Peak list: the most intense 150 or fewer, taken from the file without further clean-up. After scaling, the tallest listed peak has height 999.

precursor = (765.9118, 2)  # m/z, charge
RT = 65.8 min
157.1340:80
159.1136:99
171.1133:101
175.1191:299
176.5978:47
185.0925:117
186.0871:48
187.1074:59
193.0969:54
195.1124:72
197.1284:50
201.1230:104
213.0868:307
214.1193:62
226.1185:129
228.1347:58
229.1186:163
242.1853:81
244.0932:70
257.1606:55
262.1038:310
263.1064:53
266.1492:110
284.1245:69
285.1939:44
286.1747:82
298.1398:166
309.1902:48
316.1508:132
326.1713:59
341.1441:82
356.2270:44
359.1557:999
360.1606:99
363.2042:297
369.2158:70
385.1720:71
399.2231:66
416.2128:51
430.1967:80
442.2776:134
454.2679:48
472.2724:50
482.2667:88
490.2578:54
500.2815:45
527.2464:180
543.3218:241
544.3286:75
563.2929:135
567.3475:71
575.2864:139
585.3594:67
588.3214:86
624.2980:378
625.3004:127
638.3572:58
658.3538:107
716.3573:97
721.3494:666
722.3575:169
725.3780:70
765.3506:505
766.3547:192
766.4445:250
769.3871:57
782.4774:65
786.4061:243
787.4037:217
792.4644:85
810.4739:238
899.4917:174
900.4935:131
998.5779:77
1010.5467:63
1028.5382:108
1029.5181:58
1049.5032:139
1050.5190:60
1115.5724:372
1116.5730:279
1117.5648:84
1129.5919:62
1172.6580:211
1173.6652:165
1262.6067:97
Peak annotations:
m/z 262.1038: y2
m/z 359.1557: y3
m/z 430.1967: y4
m/z 527.2464: y5
m/z 624.2980: y6
m/z 721.3494: y7
m/z 242.1853: b2
m/z 585.3594: b5
m/z 810.4739: b7
m/z 454.2679: b8(2+)
m/z 1172.6580: b11
m/z 244.0932: y2-H2O
m/z 341.1441: y3-H2O
m/z 567.3475: b5-H2O
m/z 792.4644: b7-H2O
m/z 782.4774: a7
m/z 266.1492: int(PPA)
m/z 284.1245: int(APD)
m/z 363.2042: int(PPPA)
m/z 472.2724: int(KLET)
m/z 263.1064: y2 iso1
m/z 360.1606: y3 iso1
m/z 625.3004: y6 iso1
m/z 722.3575: y7 iso1
m/z 1173.6652: b11 iso1
Leading candidate: LKLETPQPPPAPDQ
Confidence in the match: almost certain, 99%
Modifications: none; Molecular formula: C69H111N17O22; Theoretical neutral mass: 1529.8090 Da; Precursor error: +0.1 ppm; Share of listed intensity explained: 40%; Source protein: Activator of Hsp90 ATPase homologue 1/2-like C-terminal domain-containing protein (Rmet_0702, Q1LQI8); Stretches of unproven order: L1-K2, L3-T5, P6-Q7, D13-Q14

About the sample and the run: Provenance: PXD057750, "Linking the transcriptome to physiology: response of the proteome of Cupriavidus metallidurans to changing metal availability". Biological source: Cupriavidus metallidurans CH34. The sample: medium: Tris-buffered mineral salt medium with sodium gluconate. Proteins were subjected to digestion with trypsin. Run on Orbitrap Exploris 480, fragmented with HCD.